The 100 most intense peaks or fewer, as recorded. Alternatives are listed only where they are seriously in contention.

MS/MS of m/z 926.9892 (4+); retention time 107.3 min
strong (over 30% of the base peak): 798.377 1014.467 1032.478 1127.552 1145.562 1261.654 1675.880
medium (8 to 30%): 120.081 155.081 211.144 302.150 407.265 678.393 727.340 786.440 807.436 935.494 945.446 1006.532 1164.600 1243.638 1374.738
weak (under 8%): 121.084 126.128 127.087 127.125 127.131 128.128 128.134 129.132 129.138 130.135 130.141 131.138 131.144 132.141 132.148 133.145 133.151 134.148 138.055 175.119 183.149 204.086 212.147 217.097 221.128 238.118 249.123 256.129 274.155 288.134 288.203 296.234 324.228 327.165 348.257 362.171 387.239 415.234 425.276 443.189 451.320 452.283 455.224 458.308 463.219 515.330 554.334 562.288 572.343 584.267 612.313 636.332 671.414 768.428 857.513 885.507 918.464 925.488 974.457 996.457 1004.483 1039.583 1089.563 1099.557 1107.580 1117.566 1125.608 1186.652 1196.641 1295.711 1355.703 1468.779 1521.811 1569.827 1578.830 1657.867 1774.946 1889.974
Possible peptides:
1. [+304.2071]-FC[+57.0215]DAFSIPLITFVDVPGFLPGTAQEYGGIIR (secure, 99%)
PTMs: a TMTpro tag on the N-terminus and carbamidomethylation on C2
Explained intensity: 89%
Backbone bonds with an ion: 27 of 30
Protein match: Propionyl-CoA carboxylase beta chain, mitochondrial (Pccb, P07633)
Position in protein: 382-412
Protein's organism: Rattus norvegicus
Residues whose order the peaks leave open: P8-L9, F12-V13, G28-I29
Peak identities:
1261.654 → y12
1014.467 → b6-H2O
1145.562 → b7
1675.880 → y16
1032.478 → b6
798.377 → b4
1127.552 → b7-H2O
120.081 → Imm-F
727.340 → b3
945.446 → b5
302.150 → PGF internal
211.144 → IP internal
935.494 → y8
1243.638 → y12-H2O
678.393 → y6
1374.738 → y13
155.081 → PG internal
1164.600 → y11
1006.532 → y9
807.436 → y7
183.149 → IP-CO internal
324.228 → IPL internal
452.283 → b1
612.313 → b2
425.276 → PLIT internal
515.330 → y5
1107.580 → y10
1117.566 → a7
463.219 → TFVD internal
415.234 → PGFL internal
1355.703 → b9
175.119 → y1
1657.867 → y16-H2O
362.171 → FVD internal
1578.830 → y15
572.343 → PLITF internal
671.414 → PLITFV internal
256.129 → PGT internal
1468.779 → b10
249.123 → TF internal
1889.974 → y18
1774.946 → y17
221.128 → TF-CO internal
133.145 → reporter ion
132.148 → reporter ion
918.464 → y8-NH3
1004.483 → a6
121.084 → Imm-F iso1
134.148 → reporter ion
133.151 → reporter ion
128.128 → reporter ion
129.132 → reporter ion
455.224 → PGTAQ internal
1089.563 → y10-H2O
127.125 → reporter ion
126.128 → reporter ion
129.138 → reporter ion
131.138 → reporter ion
131.144 → reporter ion
130.135 → reporter ion
127.131 → reporter ion
128.134 → reporter ion
327.165 → PGTA internal
288.203 → y2
584.267 → PGTAQE internal
212.147 → IP internal iso1
130.141 → reporter ion
1521.811 → y14
132.141 → reporter ion
1569.827 → b11
458.308 → y4
127.087 → PG-CO internal
238.118 → PGT-H2O internal

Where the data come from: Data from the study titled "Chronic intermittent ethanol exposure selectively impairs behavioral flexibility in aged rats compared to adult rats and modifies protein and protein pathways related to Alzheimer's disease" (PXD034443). Organism of origin: Rattus norvegicus. Proteins were digested with trypsin. The mass spectrometer was Q Exactive HF.